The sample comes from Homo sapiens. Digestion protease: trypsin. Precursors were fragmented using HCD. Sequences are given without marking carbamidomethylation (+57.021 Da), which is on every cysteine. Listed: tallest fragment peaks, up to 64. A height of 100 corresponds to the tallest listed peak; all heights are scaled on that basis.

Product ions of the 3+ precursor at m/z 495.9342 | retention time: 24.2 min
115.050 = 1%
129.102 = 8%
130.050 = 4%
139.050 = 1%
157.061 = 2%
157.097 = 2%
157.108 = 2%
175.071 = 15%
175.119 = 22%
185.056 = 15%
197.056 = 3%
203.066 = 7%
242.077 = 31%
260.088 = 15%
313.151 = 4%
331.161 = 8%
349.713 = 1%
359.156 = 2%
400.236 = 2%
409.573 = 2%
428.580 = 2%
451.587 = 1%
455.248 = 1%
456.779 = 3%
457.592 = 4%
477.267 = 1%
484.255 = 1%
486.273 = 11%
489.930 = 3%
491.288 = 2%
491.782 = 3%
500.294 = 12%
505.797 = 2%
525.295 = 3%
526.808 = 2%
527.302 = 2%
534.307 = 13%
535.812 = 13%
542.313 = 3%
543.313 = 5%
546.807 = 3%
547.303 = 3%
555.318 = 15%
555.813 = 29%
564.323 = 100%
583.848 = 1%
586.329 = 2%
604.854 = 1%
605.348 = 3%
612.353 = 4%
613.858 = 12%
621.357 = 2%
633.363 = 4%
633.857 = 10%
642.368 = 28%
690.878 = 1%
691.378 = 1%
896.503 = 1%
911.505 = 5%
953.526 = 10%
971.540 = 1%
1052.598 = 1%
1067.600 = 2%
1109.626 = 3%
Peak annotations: y10++ at 564.323; b3-H2O at 242.077; y10-NH3++ at 555.813; y12++ at 642.368; y1 at 175.119; y10-H2O++ at 555.318; a2 at 175.071; b2-H2O at 185.056; b3 at 260.088; y9++ at 535.812; y8++ at 500.294; y11++ at 613.858; y12-NH3++ at 633.857; a4 at 331.161; int GV-CO at 129.102; b2 at 203.066; y12-H2O++ at 633.363; y13+++ at 457.592; y4 at 542.313; y11-NH3++ at 605.348; y7++ at 456.779; precursor-H2O+++ at 489.930; y10-H2O at 1109.626; y8-NH3++ at 491.782; b4 at 359.156; y9-NH3++ at 527.302; y12+++ at 428.580; y1-H2O at 157.108; y8-H2O++ at 491.288; y9-H2O++ at 526.808; y6++ at 400.236; y11+++ at 409.573; int GV at 157.097; y11-H2O++ at 604.854; y9-H2O at 1052.598; y5++ at 349.713
Candidates, best first:
* DSGVGASLTRPNRR, probability 99%
Mods: none; Theoretical neutral mass: 1484.7808 Da; Error: -0.0 ppm; Explained intensity: 81%; Protein match: StAR-related lipid transfer protein 13 (STARD13, Q9Y3M8); Order not shown by the fragments: P11-R13